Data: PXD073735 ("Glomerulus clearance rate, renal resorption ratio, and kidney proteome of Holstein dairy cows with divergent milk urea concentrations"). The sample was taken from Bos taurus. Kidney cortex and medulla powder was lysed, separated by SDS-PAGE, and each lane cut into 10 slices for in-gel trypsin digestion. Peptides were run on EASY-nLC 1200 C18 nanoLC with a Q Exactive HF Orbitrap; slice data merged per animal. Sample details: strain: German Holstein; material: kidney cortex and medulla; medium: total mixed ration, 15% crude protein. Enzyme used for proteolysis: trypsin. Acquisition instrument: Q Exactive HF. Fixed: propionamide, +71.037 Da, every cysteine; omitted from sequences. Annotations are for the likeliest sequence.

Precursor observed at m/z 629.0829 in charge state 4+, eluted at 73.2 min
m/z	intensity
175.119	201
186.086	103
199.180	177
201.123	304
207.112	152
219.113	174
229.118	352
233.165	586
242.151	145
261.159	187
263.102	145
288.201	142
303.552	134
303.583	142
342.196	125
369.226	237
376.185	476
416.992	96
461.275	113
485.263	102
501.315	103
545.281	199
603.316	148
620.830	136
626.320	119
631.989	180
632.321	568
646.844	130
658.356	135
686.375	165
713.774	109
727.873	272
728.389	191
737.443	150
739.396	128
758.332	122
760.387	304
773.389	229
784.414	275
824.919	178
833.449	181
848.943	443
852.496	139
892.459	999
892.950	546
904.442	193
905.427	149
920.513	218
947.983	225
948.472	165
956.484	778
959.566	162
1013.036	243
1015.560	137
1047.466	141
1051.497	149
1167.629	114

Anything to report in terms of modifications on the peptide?
The answer is no.

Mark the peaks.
{"y1 +R": 175.119, "y2 +I": 288.201, "y4 +VN": 501.315, "y6 +VH": 737.443, "y6^2": 369.226, "y12^2": 727.873, "y13^2 +L": 784.414, "y14^2 +E": 848.943, "y15^2 +S": 892.459, "y16^2 +Q": 956.484, "y17^2 +I": 1013.036, "b2 +LF": 261.159, "b3 +D": 376.185, "y16-NH3^2": 947.983, "a2": 233.165, "internal DL-CO": 201.123, "internal DL": 229.118, "internal IQ": 242.151, "internal FD": 263.102}

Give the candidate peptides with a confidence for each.
* LFDLIQSELYARPDDVHVNIR: 99%

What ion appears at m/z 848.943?
The annotation at m/z 848.943 is y14^2, which stands for the last 14 residues (ELYARPDDVHVNIR), charge 2+.

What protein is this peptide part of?
E3 SUMO-protein ligase RanBP2 (RANBP2, A0A3Q1LLS4), residues 232 to 252.

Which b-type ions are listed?
b2 and b3.